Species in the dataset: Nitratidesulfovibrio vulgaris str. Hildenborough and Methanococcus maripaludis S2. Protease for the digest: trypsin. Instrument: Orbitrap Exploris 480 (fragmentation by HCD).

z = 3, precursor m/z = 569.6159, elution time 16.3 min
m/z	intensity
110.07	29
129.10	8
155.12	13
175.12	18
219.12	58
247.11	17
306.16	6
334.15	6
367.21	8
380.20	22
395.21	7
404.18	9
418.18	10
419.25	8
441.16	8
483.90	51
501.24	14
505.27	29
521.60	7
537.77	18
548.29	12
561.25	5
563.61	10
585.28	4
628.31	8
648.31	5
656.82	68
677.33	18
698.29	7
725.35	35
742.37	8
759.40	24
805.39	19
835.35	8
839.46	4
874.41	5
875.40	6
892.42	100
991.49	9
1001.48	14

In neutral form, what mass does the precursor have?
Applying (m/z − 1.00728) × 3 yields 1705.826 Da.

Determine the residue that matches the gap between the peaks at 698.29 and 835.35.
They sit 137.06 apart, and that matches histidine (H) (residue mass 137.06).

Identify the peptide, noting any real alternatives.
1. GSIHGMDHLPEAMRR - 99%

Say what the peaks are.
110.07: imm H
175.12: y1
367.21: a4
380.20: y6 2+
395.21: b4
418.18: b8 2+
441.16: internal HGMD
483.90: y12 3+
505.27: y8 2+
521.60: y13 3+
563.61: precursor-H2O 3+
585.28: internal PEAMR
628.31: y10 2+
648.31: y11-NH3 2+
656.82: y11 2+
698.29: b7
725.35: y12 2+
742.37: y6-NH3
759.40: y6
835.35: b8
Another precursor seems to contribute: M(+15.99)VSQEELMR [z=2] - b2 247.11, y2 306.16, b3 334.15, y3 419.25, y4 548.29, y5 677.33, y6 805.39, y7 892.42, y8 991.49